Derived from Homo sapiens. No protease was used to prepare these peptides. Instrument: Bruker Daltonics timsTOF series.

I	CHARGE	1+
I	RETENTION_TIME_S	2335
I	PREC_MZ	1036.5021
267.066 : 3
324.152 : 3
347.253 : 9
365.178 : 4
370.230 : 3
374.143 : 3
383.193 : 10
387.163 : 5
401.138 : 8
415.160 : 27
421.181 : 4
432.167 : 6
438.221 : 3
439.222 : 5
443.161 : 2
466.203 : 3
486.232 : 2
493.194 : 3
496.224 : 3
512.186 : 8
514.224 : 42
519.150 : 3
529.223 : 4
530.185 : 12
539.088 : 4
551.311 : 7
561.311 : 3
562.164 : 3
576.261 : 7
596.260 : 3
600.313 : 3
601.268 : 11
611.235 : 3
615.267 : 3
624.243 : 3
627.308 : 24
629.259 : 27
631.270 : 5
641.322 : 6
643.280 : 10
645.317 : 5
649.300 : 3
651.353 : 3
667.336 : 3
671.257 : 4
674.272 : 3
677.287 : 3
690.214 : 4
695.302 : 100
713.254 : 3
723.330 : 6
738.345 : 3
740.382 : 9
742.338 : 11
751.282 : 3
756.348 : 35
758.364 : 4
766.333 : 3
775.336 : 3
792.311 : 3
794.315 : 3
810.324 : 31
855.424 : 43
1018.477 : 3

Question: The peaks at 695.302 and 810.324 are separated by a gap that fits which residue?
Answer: It works out to 115.022, which fits aspartate (D) (residue mass 115.027).

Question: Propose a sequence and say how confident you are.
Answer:
1) LLDPGMEVY [0.99]

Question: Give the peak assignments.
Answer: y6 (695.302); y7 (810.324); b6 (627.308); b7 (756.348); b8 (855.424); y6-H2O (677.287); y7-H2O (792.311); b7-H2O (738.345); prec-H2O (1018.477); internal LDPG (383.193); internal DPGM (401.138); internal PGME (415.160); internal PGMEV (514.224)

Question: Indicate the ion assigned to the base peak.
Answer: m/z 695.302 corresponds to y6, i.e. the last 6 residues (PGMEVY), charge 1+.

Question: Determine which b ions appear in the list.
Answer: b6, b7 and b8.

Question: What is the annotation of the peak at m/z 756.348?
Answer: m/z: 756.348 | Ion: b7 | Description: the first 7 residues (LLDPGME), charge 1+

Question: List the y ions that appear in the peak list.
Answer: y6 and y7.